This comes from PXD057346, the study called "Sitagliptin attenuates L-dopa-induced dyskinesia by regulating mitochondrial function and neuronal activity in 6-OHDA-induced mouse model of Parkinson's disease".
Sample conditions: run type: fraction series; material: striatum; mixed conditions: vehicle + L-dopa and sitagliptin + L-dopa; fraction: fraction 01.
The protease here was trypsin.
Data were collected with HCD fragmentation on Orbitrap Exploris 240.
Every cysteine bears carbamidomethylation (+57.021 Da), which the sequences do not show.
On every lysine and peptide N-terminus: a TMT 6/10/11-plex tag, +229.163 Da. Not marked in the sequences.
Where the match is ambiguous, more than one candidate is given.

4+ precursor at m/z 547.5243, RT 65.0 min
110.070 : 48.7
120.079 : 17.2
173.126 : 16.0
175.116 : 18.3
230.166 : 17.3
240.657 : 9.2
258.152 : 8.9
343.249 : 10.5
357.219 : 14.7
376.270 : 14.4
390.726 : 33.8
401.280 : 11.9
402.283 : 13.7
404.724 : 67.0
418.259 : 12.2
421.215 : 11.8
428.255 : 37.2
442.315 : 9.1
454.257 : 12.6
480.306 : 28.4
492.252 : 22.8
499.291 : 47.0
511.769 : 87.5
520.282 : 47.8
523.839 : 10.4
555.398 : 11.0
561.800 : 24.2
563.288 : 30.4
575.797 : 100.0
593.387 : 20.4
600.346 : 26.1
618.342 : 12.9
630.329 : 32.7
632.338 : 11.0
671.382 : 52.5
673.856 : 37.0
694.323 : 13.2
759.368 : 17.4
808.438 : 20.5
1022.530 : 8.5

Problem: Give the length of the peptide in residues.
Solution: 17 amino acid residues.

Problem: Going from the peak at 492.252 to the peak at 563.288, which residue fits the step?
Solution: For a gap of 71.036, the match is alanine (A), with residue mass 71.037.

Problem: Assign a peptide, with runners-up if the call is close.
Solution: ELQAHVDQITEMAAVM[Oxidation]R (very high)

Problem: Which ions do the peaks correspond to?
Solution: 110.070 -> imm(H) | 175.116 -> y1 | 230.166 -> tag ion | 258.152 -> y2-64 | 357.219 -> y3-64 | 404.724 -> b5^2+ | 421.215 -> y3 | 428.255 -> y4-64 | 454.257 -> b6^2+ | 492.252 -> y4 | 499.291 -> y5-64 | 511.769 -> b7^2+ | 563.288 -> y5 | 575.797 -> b8^2+ | 600.346 -> b3 | 630.329 -> y6-64 | 632.338 -> b9^2+ | 671.382 -> b4 | 673.856 -> b10-18^2+ | 694.323 -> y6 | 759.368 -> y7-64 | 808.438 -> b5 | 1022.530 -> b7

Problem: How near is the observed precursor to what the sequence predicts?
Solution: The theoretical m/z is 547.5329, which gives an error of -15.8 ppm.

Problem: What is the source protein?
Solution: FGFR1 oncogene partner 2 homolog (Fgfr1op2, Q9CRA9), residues 171 to 187.

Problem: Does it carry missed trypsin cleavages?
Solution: Count: 0.

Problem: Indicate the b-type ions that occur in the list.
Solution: b3, b4, b5, b6, b7, b8 and b9.